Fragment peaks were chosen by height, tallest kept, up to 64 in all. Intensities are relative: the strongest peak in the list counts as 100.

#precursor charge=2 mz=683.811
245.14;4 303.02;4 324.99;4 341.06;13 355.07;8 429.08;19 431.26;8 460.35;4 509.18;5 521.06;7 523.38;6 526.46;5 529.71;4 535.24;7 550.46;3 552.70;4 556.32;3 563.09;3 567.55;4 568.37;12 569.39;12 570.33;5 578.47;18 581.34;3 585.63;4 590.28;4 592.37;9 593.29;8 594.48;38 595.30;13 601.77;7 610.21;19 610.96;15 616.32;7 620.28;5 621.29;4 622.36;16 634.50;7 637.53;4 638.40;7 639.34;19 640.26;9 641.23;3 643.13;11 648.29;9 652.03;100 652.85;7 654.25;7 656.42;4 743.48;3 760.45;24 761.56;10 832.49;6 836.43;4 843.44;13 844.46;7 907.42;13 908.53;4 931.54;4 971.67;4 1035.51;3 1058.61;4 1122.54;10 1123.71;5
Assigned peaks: y2 = 303.02, y3 = 431.26, y5 = 616.32, y7 = 760.45, y8 = 907.42, y9 = 1035.51, y10 = 1122.54, y11^2 = 610.21, b2 = 245.14, b4 = 460.35, y6-17 = 656.42, b5-17 = 590.28, y7 iso1 = 761.56, y8 iso1 = 908.53, y10 iso1 = 1123.71
Call: FPSQM(+15.99)SGGQQQR
Confidence: 0.90
Intensity explained: 20%; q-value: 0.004; Source protein: ABC transporter domain-containing protein (mhp451, Q600K4); Location: 86-97

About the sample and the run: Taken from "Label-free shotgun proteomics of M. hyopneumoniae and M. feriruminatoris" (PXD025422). The study covers Mesomycoplasma hyopneumoniae 232 and Mycoplasma feriruminatoris. Sample details: strain: 232; material: cells; medium: Hayflick medium without glucose with 0.5% sodium pyruvate; time: 48 h growth. Cleaved with trypsin. Data were collected with CID fragmentation on LTQ Orbitrap Velos. Fragment masses are of low resolution, good to about 0.5 m/z.